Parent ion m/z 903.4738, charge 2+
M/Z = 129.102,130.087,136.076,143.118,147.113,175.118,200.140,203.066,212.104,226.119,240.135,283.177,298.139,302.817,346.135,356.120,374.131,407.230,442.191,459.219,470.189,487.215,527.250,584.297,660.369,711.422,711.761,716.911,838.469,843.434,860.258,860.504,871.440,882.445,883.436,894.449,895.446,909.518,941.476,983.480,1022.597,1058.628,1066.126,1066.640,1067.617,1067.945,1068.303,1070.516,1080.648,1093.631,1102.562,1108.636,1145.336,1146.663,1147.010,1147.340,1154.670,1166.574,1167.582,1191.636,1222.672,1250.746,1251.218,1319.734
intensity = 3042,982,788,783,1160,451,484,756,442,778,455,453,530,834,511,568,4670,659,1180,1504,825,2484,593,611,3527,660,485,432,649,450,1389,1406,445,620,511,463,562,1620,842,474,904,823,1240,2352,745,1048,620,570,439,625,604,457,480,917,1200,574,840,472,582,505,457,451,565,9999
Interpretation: DSGNIPEAIASYRTALK
Estimated probability: 0.99
Lower-ranked matches: nothing close
Mods: none
Formula: C78H128N22O27
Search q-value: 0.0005
Source protein: UDP-N-acetylglucosamine--peptide N-acetylglucosaminyltransferase 110 kDa subunit (Ogt, Q8CGY8)
Location: 441-457
Fragment assignments: {"129.102": "y1-H2O", "130.087": "y1-NH3", "136.076": "Y immonium", "147.113": "y1", "203.066": "b2", "298.139": "int PEA", "346.135": "a4", "356.120": "b4-H2O", "374.131": "b4", "459.219": "a5", "470.189": "b5-NH3", "487.215": "b5", "660.369": "y12^2", "716.911": "y13^2", "838.469": "y7", "909.518": "y8", "1022.597": "y9", "1093.631": "y10", "1222.672": "y11", "1319.734": "y12"}

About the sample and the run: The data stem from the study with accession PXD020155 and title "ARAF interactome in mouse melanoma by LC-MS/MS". The sample material stems from Mus musculus. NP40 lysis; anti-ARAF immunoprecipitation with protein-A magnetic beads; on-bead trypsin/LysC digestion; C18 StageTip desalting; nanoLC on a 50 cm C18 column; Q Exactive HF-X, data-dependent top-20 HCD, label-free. Experimental condition: strain: NRAS-mutated mouse melanoma cells; material: cultured melanoma cells; medium: HAM F-12 with 10% fetal bovine serum; extract: anti-ARAF immunoprecipitation, on-bead tryptic digest. Protease used: trypsin. Instrument used: Q Exactive HF-X. Fragmentation used: HCD.